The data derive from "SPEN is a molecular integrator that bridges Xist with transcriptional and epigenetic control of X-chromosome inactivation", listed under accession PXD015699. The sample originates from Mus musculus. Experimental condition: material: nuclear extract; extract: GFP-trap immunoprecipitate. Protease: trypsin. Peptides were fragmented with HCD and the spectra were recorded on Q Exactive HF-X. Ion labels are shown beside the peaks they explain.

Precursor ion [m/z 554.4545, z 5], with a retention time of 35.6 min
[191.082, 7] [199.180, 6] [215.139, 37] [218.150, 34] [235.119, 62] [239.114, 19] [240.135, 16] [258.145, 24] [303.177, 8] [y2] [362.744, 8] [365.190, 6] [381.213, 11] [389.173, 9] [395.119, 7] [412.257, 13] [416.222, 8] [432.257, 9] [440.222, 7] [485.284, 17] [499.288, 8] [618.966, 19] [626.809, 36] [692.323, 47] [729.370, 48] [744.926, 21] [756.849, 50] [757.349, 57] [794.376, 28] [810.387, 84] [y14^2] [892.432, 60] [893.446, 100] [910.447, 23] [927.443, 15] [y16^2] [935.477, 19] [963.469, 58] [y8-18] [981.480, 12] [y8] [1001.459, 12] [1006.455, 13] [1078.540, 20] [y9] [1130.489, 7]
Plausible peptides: {"QDGEEADGIPHPYGSHPENLANHQR": 0.60, "something else": 0.40}
Observed mass: 2767.236 Da